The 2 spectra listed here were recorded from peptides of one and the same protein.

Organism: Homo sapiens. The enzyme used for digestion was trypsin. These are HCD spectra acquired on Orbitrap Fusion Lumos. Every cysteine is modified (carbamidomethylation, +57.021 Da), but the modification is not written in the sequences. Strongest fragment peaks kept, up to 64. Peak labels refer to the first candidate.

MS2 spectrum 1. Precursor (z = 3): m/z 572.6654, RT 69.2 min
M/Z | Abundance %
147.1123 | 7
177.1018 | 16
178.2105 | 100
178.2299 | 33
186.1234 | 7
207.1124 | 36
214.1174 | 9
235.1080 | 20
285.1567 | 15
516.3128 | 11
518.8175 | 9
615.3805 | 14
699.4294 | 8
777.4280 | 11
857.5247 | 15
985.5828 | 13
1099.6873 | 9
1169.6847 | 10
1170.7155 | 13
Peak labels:
ion	m/z
y1+	147.1123
y4+	516.3128
y5+	615.3805
y6+	857.5247
y7+	985.5828
y9+	1169.6847
b2+	235.1080
a2+	207.1124
int AVN	285.1567
Match: YAVNVALQK[GG]VQQLK [confident]

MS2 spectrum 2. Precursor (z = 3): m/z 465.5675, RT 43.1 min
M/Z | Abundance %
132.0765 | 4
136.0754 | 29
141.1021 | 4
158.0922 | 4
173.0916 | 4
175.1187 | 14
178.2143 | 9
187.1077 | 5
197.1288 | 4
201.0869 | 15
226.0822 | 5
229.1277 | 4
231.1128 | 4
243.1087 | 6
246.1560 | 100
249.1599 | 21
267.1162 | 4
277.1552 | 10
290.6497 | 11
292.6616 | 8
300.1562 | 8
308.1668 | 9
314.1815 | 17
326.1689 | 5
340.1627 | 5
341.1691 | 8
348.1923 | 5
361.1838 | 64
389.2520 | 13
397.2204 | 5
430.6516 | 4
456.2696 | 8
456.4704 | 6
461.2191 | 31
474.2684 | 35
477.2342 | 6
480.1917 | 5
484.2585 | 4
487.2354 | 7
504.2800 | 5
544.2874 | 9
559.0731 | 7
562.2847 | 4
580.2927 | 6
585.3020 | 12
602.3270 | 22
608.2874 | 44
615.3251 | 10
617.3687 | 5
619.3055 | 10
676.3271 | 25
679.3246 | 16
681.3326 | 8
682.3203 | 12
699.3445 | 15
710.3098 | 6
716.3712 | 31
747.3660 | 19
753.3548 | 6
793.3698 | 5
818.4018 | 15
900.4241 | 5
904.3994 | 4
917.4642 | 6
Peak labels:
ion	m/z
y1+	175.1187
y2+	246.1560
y3+	361.1838
y4+	474.2684
y5+	602.3270
y6+	716.3712
b2+	314.1815
b3+	461.2191
b3++	231.1128
b4+	608.2874
b5+	679.3246
b5++	340.1627
b6+	793.3698
y1-NH3+	158.0922
y2-NH3+	229.1277
y5-NH3+	585.3020
y5-H2O++	292.6616
y6-NH3+	699.3445
b3-CH4SO+	397.2204
b4-CH4SO+	544.2874
b5-CH4SO+	615.3251
b7-NH3+	904.3994
a4+	580.2927
int NQ	243.1087
int LDA	300.1562
int M[Oxidation]FAN	480.1917
Match: K[GG]AM[Oxidation]FANQLDAR [confident]

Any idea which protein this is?
Fanconi anemia group I protein (FANCI, Q9NVI1).

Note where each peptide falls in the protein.
KAMFANQLDAR (523-533), YAVNVALQKVQQLK (841-854).

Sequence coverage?
covered=25; length=1328 residues; coverage=2%